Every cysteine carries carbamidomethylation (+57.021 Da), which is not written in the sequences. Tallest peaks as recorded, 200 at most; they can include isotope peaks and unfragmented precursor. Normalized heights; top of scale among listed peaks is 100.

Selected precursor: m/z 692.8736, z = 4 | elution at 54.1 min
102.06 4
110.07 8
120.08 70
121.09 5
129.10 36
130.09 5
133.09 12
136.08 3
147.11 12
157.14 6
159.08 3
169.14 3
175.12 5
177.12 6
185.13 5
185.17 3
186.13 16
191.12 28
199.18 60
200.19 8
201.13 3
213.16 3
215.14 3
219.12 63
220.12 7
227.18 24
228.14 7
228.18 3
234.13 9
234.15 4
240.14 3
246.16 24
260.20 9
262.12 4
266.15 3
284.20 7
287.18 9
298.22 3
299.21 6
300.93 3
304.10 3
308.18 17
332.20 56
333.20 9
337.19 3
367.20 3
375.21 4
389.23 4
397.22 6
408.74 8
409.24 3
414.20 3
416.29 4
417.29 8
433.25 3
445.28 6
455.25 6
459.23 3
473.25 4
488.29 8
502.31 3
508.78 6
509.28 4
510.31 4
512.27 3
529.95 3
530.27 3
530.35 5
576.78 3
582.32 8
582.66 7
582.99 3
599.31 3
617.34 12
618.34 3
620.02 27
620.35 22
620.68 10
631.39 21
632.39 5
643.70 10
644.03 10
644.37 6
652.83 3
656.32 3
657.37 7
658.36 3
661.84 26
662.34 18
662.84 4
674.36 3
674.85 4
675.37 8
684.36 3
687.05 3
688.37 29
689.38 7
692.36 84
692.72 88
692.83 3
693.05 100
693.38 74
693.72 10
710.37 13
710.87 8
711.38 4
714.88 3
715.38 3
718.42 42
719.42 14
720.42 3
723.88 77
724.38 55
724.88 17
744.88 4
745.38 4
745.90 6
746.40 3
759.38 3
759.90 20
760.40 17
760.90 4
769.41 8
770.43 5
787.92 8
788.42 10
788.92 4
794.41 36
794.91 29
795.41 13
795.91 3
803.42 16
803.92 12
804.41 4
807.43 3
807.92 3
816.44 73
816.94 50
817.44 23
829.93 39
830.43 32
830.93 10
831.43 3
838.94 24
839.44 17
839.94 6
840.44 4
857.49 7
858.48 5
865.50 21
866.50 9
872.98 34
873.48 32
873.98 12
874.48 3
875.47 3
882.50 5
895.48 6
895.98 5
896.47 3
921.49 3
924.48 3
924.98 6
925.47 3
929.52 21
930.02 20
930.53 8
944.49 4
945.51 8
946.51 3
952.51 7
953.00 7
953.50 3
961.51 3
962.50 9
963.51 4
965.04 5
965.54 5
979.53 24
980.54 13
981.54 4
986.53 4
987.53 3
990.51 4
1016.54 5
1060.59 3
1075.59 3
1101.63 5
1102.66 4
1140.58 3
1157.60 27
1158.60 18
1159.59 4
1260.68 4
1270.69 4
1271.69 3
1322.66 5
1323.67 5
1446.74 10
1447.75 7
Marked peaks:
110.07: imm. H
120.08: imm. F
121.09: imm. F M+1
129.10: y1-H2O
130.09: y1-NH3
147.11: y1
157.14: internal AI-CO
159.08: internal SA
185.13: internal AI
185.17: internal VI-CO
199.18: internal IL-CO
200.19: internal IL-CO M+1
213.16: internal VI
215.14: internal LT
227.18: internal IL
228.14: internal IN
228.18: internal IL M+1
260.20: y2
284.20: internal GIL
308.18: b3
375.21: internal INF
416.29: y4
433.25: y8^2+
455.25: b4
512.27: b5
599.31: b6
617.34: y12-NH3^2+
631.39: y6
632.39: y6 M+1
652.83: b13-H2O^2+
656.32: b7
661.84: b13^2+
662.34: b13^2+ M+1
662.84: b13^2+ M+2
684.36: b20^3+
688.37: prec-H2O^4+
710.37: b14^2+
710.87: b14^2+ M+1
718.42: y7
719.42: y7 M+1
720.42: y7 M+2
759.90: b15^2+
760.40: b15^2+ M+1
760.90: b15^2+ M+2
769.41: b8
794.41: b16-H2O^2+
794.91: b16-H2O^2+ M+1
795.41: b16-H2O^2+ M+2
795.91: b16-H2O^2+ M+3
803.42: b16^2+
803.92: b16^2+ M+1
804.41: b16^2+ M+2
829.93: b17-H2O^2+
830.43: b17-H2O^2+ M+1
830.93: b17-H2O^2+ M+2
831.43: b17-H2O^2+ M+3
838.94: b17^2+
839.44: b17^2+ M+1
839.94: b17^2+ M+2
840.44: b17^2+ M+3
882.50: b9
895.48: b18^2+
895.98: b18^2+ M+1
952.51: b19^2+
953.00: b19^2+ M+1
953.50: b19^2+ M+2
962.50: y9-NH3
963.51: y9-NH3 M+1
979.53: y9
980.54: y9 M+1
981.54: y9 M+2
1075.59: y10-NH3
1322.66: b13
1323.67: b13 M+1
First choice: VAHFGSGILTSHDPVSAINFSTNGVIK
Assignment confidence: secure, 99%
Alternative assignments: none found
Chemical formula: C124H194N34O38 | Explained intensity: 37% | Backbone bonds with an ion: 19 of 26 | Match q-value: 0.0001 | Protein: Component of an iron-sulfur oxidase (lutB, A0A1D2KNF7) | Location: 424-450 | Taxon: Brochothrix thermosphacta | Precursor neutral mass: 2767.465 Da | Order not fixed by the main ion series: V1-H3, T10-D13, T22-N23, G24-V25

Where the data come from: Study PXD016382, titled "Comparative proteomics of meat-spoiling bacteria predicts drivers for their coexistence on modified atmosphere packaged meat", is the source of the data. Recorded for this sample: material: bacterial cells; medium: meat simulation medium; time: exponential growth phase. Cleaved with trypsin. Mass spectrometer: Q Exactive HF-X. Fragmentation method: HCD.